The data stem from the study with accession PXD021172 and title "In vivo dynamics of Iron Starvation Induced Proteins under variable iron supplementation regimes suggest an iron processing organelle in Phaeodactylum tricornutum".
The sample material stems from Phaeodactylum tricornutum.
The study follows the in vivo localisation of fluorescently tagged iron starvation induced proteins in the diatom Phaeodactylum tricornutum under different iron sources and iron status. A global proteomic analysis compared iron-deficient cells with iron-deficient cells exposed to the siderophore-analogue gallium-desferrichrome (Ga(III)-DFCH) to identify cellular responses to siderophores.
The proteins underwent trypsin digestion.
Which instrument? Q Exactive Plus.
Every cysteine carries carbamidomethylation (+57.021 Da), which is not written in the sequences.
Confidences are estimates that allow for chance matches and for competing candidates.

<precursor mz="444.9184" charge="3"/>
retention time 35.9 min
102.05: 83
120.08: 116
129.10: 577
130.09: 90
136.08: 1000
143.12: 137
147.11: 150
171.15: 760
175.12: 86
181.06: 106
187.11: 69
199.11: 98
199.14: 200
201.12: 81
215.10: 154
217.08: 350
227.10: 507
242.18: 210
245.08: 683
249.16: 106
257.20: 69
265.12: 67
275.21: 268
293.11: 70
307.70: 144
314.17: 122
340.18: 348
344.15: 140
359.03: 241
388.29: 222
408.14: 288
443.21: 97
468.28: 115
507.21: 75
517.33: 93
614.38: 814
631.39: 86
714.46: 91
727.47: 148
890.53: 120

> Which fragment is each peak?
y1 +K at 147.11; y2 +K at 275.21; y3 +I at 388.29; y4 +E at 517.33; y5 +P at 614.38; y5^2+ at 307.70; y6 +L at 727.47; y7 +Y at 890.53; b2 +VV at 199.14; b3 +D at 314.17; b4 +E at 443.21; y1-H2O at 129.10; y1-NH3 at 130.09; y2-H2O at 257.20; a2 at 171.15; int VD-CO at 187.11; int PE-CO at 199.11; int VD at 215.10; int DE-CO at 217.08; int PE at 227.10; int IK at 242.18; int DE at 245.08; int EY-CO at 265.12; int EY at 293.11; int LPE at 340.18; int VDE at 344.15; int DEY at 408.14; int PEIK at 468.28; int VDEY at 507.21; imm. E at 102.05; imm. Y at 136.08

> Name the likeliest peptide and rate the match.
VVDEYLPEIKK (confidence 99%)